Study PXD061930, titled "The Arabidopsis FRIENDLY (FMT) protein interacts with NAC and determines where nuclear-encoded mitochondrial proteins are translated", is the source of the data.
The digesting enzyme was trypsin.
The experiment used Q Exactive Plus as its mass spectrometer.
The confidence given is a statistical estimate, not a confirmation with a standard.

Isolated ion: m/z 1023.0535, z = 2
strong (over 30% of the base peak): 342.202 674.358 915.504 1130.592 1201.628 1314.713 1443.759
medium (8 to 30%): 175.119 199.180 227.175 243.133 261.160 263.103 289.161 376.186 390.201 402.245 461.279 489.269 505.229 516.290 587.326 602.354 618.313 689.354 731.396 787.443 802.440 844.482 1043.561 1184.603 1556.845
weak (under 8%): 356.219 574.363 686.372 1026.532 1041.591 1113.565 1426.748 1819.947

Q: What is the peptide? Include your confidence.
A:
1. LLDFLEIASQQLSANLNR (99%)

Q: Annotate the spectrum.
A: 175.119: y_1, 289.161: y_2, 402.245: y_3, 516.290: y_4, 587.326: y_5, 674.358: y_6, 787.443: y_7, 1043.561: y_9, 1201.628: y_11, 1314.713: y_12, 1443.759: y_13, 1556.845: y_14, 227.175: b_2, 342.202: b_3, 489.269: b_4, 602.354: b_5, 731.396: b_6, 844.482: b_7, 1026.532: y_9-NH3, 1184.603: y_11-NH3, 199.180: a_2, 461.279: a_4, 574.363: a_5, 243.133: LE internal, 261.160: FL internal, 263.103: DF internal, 356.219: LEI internal, 376.186: LDF internal, 390.201: FLE internal, 505.229: DFLE internal

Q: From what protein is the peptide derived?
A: Transportin-1 (TRN1, Q8H0U4), residues 703 to 720 (shared; other genes: 3).